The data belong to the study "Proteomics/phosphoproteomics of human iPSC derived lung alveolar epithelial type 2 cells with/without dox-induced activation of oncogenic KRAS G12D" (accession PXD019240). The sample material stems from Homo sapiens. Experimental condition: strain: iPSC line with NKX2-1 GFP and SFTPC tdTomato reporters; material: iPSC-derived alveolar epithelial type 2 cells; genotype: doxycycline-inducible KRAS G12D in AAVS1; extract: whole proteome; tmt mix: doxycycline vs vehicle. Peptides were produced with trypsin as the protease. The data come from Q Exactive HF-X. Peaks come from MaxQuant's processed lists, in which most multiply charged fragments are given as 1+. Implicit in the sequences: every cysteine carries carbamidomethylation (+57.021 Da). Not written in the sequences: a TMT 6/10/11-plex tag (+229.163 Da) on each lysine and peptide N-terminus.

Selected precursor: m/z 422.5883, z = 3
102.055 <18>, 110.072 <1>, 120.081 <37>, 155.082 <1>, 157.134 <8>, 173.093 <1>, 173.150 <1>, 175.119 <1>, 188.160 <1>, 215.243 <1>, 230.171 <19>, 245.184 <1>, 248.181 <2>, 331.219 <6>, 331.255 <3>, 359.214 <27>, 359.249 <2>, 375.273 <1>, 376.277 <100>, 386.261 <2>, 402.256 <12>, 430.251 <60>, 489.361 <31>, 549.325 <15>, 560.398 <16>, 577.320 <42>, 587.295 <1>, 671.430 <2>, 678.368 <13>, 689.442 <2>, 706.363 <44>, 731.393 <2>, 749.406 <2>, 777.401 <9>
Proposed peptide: EAFEAIK (prob. 50%); or EAFEALK (prob. 50%)
Leucine and isoleucine cannot be told apart here.
Neutral mass: 1264.743 Da
What each peak is for the first candidate: Imm-E at 102.055; Imm-F at 120.081; cleaved tag at 230.171; y2 2+ at 245.184; a1 at 331.219; b1 at 359.214; y1-NH3 at 359.249; y1 at 376.277; a2 at 402.256; b2 at 430.251; y2 at 489.361; a3 at 549.325; y3 at 560.398; b3 at 577.320; y4-H2O at 671.430; a4 at 678.368; y4 at 689.442; b4 at 706.363; a5 at 749.406; b5 at 777.401